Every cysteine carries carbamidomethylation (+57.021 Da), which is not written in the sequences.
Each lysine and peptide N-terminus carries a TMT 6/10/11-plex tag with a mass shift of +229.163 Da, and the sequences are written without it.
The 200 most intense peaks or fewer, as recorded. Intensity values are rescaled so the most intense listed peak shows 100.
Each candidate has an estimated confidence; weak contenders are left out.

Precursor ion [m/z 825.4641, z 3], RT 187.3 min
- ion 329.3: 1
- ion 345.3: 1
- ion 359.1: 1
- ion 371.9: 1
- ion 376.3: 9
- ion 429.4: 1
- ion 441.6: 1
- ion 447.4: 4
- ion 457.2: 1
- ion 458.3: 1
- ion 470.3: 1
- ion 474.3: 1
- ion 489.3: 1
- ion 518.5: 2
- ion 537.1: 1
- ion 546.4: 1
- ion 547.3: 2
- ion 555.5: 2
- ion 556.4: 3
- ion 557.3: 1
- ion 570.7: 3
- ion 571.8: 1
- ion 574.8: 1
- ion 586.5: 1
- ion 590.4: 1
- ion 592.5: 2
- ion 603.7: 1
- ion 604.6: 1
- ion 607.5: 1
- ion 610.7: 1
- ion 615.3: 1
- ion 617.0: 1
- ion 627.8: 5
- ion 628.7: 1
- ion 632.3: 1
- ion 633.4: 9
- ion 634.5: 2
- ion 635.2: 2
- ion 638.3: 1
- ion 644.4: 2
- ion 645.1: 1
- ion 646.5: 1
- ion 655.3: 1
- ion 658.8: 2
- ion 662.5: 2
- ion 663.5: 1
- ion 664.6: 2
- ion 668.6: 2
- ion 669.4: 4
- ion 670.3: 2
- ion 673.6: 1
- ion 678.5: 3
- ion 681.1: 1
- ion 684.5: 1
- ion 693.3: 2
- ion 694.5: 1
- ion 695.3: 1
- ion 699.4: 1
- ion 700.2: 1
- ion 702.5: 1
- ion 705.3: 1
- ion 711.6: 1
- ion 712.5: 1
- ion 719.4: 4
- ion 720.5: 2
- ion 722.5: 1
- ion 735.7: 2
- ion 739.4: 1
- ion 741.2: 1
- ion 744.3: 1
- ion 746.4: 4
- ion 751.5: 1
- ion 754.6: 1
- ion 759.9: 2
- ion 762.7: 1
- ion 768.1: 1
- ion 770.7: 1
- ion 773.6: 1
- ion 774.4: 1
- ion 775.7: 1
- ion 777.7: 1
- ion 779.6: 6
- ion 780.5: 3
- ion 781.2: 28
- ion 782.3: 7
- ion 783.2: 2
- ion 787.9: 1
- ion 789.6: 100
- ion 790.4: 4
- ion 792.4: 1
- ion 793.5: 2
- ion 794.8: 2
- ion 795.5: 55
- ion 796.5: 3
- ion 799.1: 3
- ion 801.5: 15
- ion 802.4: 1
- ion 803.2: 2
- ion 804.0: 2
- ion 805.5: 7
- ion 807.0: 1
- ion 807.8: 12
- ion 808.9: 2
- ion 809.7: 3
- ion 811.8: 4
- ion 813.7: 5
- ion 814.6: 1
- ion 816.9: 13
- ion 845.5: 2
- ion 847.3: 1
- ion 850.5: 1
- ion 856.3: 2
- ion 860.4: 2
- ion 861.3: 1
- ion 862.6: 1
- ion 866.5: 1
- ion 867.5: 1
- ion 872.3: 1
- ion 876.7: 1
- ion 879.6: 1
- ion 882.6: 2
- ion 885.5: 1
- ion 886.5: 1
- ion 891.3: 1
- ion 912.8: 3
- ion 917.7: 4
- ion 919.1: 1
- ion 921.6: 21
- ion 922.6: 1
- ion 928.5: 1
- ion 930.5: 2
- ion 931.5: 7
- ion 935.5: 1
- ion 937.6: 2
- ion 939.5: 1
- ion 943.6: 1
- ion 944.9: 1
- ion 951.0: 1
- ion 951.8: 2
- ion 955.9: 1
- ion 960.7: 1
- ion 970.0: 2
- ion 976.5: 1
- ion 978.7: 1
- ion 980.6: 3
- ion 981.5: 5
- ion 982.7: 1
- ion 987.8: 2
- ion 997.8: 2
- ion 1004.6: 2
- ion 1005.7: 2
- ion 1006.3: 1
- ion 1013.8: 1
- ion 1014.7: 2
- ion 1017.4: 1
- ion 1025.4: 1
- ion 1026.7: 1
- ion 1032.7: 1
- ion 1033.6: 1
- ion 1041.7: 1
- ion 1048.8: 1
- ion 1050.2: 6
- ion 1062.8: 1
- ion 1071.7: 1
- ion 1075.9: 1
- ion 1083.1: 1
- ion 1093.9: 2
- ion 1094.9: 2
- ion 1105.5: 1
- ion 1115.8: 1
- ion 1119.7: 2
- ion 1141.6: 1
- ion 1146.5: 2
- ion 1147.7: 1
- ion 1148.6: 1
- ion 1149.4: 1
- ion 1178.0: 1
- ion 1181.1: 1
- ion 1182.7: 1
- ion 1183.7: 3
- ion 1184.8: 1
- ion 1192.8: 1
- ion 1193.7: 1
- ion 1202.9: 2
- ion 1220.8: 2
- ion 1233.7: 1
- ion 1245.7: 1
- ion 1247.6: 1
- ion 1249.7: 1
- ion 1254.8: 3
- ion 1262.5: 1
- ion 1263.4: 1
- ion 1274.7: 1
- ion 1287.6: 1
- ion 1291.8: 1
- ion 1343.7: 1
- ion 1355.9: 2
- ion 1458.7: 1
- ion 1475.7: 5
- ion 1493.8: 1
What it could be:
#1 VLIIITDGEATDSGNIDAAK (prob. 0.90)
Mods: only the fixed ones | Precursor error: +0.9 ppm | Bonds covered: 11 of 19 | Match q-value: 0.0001 | Protein match: Integrin alpha-L (ITGAL, P20701) | Protein positions: 258-277 | Protein's organism: Homo sapiens
What each peak is:
| m/z | ion |
|---|---|
| 921.6 | b16++ |
| 807.8 | b14++ |
| 376.3 | y1+ |
| 633.4 | y4+ |
| 1050.2 | b19++ |
| 779.6 | b13++ |
| 917.7 | y7+ |
| 746.4 | y5+ |
| 447.4 | y2+ |
| 678.5 | b11++ |
| 1254.8 | b10+ |
| 1183.7 | b9+ |
| 1355.9 | b11+ |
| 555.5 | b3+ |
| 668.6 | b4+ |
| 860.4 | y6+ |
| 1119.7 | y9+ |
| 634.5 | y4+ 13C |
| 861.3 | y6+ 13C |
| 1184.8 | b9+ 13C |

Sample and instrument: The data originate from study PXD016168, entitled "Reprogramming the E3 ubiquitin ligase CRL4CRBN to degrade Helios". Biological source: Homo sapiens. The sample: run type: fraction series; strain: Jurkat; material: cells; health: T-cell acute lymphoblastic leukemia cell line; time: 4 hours; tmt channels: vehicle (DMSO) x3, ALV1 1 µM, ALV2 1 µM; fraction: 12. The digesting enzyme was trypsin. The fragmentation method was CID, and the measurements were made on Orbitrap Fusion Lumos. MS2 resolution: low (0.5 m/z tolerance).